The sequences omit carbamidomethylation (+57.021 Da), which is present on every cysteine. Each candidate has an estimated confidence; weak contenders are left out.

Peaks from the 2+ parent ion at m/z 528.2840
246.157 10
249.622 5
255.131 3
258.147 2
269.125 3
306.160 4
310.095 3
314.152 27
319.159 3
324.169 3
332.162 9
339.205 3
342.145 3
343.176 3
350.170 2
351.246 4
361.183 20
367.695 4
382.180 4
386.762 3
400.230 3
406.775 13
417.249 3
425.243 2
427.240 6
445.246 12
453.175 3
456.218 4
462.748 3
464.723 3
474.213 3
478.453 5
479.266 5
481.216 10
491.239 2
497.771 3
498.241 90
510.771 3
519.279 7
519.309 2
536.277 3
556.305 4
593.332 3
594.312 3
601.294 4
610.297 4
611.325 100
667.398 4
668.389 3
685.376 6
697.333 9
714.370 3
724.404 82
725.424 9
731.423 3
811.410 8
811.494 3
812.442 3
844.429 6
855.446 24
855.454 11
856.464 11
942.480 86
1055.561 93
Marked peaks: {"246.157": "y2 +AR", "361.183": "y3 +D", "498.241": "y4 +H", "249.622": "y4(2+)", "611.325": "y5 +L", "724.404": "y6 +L", "855.454": "y7 +M", "942.480": "y8 +S", "332.162": "b3 +LSM", "445.246": "b4 +L", "343.176": "y3-H2O", "481.216": "y4-NH3", "462.748": "y8-H2O(2+)", "314.152": "b3-H2O", "427.240": "b4-H2O", "417.249": "a4", "519.279": "precursor-H2O(2+)", "1055.561": "precursor", "856.464": "y7 isotope"}
Leading candidate: LSMLLHDAR
Posterior probability: 99%
Elemental formula: C45H78N14O13S | Calculated mass: 1054.5593 Da | Error: -5.6 ppm | Intensity explained: 75% | Bonds covered: 7 of 8 | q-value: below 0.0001 | Source protein: N-acetylmuramate/N-acetylglucosamine kinase (amgK, Q9A2M2) | Organism: Caulobacter vibrioides | Measured neutral mass: 1054.553 Da | Termini: one end was not made by the enzyme

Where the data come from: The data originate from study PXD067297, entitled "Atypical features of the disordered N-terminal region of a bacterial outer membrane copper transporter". In terms of species, the sample is from Caulobacter vibrioides NA1000. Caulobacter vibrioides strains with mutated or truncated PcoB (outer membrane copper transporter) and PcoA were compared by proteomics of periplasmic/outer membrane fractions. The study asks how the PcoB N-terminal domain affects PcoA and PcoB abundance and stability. Conditions of this sample: strain: NA1000; medium: PYE. The enzyme used for digestion was trypsin. The instrument was timsTOF Pro.